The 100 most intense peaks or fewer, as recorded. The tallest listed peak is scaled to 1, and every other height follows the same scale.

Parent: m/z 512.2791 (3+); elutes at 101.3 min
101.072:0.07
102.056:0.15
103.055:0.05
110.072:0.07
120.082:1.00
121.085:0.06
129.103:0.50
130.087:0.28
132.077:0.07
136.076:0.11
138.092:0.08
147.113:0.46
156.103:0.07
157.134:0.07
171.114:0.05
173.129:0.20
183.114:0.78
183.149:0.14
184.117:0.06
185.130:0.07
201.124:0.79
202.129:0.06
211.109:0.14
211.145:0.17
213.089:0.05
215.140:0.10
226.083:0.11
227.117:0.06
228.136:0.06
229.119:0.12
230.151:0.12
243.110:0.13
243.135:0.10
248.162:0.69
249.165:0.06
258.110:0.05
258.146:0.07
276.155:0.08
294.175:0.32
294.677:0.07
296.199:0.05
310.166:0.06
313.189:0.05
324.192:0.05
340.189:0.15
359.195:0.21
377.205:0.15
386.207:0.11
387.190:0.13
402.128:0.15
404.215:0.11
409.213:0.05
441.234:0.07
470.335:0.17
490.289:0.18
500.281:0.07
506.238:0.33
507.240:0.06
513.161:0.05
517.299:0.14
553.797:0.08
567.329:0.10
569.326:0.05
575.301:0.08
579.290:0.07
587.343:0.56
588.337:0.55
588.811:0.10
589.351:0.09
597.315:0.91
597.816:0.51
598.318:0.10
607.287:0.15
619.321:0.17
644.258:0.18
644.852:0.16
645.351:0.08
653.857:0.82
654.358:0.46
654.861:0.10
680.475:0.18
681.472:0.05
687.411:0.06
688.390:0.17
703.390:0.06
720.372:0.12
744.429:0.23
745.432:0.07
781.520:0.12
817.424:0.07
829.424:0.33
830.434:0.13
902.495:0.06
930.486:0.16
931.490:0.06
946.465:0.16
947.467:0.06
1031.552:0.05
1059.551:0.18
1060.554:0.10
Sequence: EVISRFDTPLETK
Assignment confidence: high
Alternative assignments: none
PTMs: none; Monoisotopic mass: 1533.8039 Da; Precursor error: +7.5 ppm; Explained intensity: 63%; Cleavages seen: 10 of 12; Protein: Lysosomal alpha-mannosidase (MAN2B1, O00754); Observed mass: 1533.815 Da
Peak identities: y1 = 147.113, y2 = 248.162, y3 = 377.205, y4 = 490.289, y5 = 587.343, y5(2+) = 294.175, y6 = 688.390, y9(2+) = 553.797, y10(2+) = 597.315, y11(2+) = 653.857, y12(2+) = 703.390, b2 = 229.119, y1-H2O = 129.103, y1-NH3 = 130.087, y2-H2O = 230.151, y3-H2O = 359.195, y5-H2O = 569.326, y11-H2O(2+) = 644.852, b2-H2O = 211.109, b3-H2O = 324.192, b5-H2O = 567.329, b7-H2O = 829.424, a1 = 102.056, a2 = 201.124, PL-CO internal = 183.149, PL internal = 211.145, LE-CO internal = 215.140, LE internal = 243.135, PLE internal = 340.189, TPLE internal = 441.234, SRFD internal = 506.238, F immonium = 120.082, F immonium+i = 121.085, a2+i = 202.129, y2+i = 249.165, y5(2+)+i = 294.677, SRFD internal+i = 507.240, y10(2+)+i = 597.816, y10(2+)+2i = 598.318, y11-H2O(2+)+i = 645.351, y11(2+)+i = 654.358, y11(2+)+2i = 654.861, b7-H2O+i = 830.434

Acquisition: The sample derives from Homo sapiens. Experimental condition: method: Q Exactive, LC-MS/MS. Proteins were subjected to digestion with trypsin. Ion dissociation was performed by HCD.